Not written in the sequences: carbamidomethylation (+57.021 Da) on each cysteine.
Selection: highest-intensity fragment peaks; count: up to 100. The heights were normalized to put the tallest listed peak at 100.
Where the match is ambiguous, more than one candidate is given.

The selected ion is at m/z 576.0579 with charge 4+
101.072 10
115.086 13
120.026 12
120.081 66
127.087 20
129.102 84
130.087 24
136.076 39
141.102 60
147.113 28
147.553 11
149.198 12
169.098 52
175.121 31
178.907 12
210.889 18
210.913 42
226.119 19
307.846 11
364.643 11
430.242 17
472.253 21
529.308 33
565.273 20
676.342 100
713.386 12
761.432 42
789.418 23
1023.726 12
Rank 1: RVTDFGIPAYQGRPVDVPASR, 0.90
Modifications: none
Formula: C102H161N31O30
Theoretical neutral mass: 2300.2026 Da
Explained intensity: 45%
Cleavages seen: 6 of 20
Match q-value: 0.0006
Order taken from the database: R1-D4, F5-G6, P8-D16, P18-S20
Annotation: y1 (175.12), y4 (430.24), y5 (529.31), b4 (472.25), b6 (676.34), b7 (789.42), b2-17^2 (120.08), a7 (761.43), Q immonium (101.07), Y immonium (136.08)

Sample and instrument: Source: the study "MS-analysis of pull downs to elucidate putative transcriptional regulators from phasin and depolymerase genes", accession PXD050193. The sample originates from Cupriavidus necator H16. Protease: trypsin. Spectra were acquired on Q Exactive HF. These are deconvoluted peaks, so an ion of higher charge, the precursor included, can appear at its 1+ m/z.